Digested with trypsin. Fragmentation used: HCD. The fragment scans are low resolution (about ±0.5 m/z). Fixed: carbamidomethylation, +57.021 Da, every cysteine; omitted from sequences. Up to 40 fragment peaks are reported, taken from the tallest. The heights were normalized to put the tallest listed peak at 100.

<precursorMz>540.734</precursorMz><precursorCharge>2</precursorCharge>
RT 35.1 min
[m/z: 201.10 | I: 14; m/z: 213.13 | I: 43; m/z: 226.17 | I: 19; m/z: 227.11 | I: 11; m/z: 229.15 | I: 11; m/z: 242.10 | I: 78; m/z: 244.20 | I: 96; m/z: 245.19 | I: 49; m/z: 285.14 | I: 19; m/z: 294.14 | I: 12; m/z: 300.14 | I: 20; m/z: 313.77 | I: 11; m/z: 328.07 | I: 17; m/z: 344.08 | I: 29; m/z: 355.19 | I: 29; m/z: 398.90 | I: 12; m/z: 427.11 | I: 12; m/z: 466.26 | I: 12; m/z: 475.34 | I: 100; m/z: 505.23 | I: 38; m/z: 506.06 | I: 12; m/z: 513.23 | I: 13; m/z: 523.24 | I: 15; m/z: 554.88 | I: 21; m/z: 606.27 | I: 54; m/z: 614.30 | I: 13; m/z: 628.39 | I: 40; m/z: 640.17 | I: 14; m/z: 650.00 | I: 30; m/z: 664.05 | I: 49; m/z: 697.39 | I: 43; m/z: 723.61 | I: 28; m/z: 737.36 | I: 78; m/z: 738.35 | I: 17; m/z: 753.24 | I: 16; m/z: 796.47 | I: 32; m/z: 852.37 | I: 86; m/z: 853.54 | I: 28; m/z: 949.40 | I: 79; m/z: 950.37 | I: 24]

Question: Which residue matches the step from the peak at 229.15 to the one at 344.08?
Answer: The peaks are 114.93 apart, matching aspartate (D) with residue mass 115.03.

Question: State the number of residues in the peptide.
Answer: It contains 9 residues.

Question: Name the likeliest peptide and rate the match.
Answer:
1) MPDMTGWSR, very high

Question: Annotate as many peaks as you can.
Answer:
a2	201.10
b2	229.15
b3	344.08
y8 2+	475.34
y4	505.23
y4 13C	506.06
y5	606.27
y6	737.36
y6 13C	738.35
y7	852.37
y7 13C	853.54
y8	949.40
y8 13C	950.37